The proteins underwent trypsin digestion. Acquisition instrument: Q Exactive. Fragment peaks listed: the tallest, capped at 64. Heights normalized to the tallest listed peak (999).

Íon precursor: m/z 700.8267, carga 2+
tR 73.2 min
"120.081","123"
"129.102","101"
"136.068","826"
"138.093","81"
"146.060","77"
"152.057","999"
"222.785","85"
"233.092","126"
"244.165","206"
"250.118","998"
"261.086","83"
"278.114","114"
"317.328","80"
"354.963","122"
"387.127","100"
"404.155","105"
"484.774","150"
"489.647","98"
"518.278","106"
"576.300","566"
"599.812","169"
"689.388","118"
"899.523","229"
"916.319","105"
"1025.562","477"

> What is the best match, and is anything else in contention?
NYGS[Phospho]PLISGSTPK
Reliability: 0.99
Alternative assignments: none found

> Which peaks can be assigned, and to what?
129.102 (y1-H2O), 244.165 (y2), 250.118 (a2), 261.086 (b2-NH3), 278.114 (b2), 404.155 (b4-H3PO4), 484.774 (y10-H3PO4^2+), 576.300 (y6), 689.388 (y7), 899.523 (y9), 1025.562 (y11-H3PO4)

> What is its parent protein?
Mediator of RNA polymerase II transcription subunit 1 (MED1, Q15648), residues 1430 to 1442.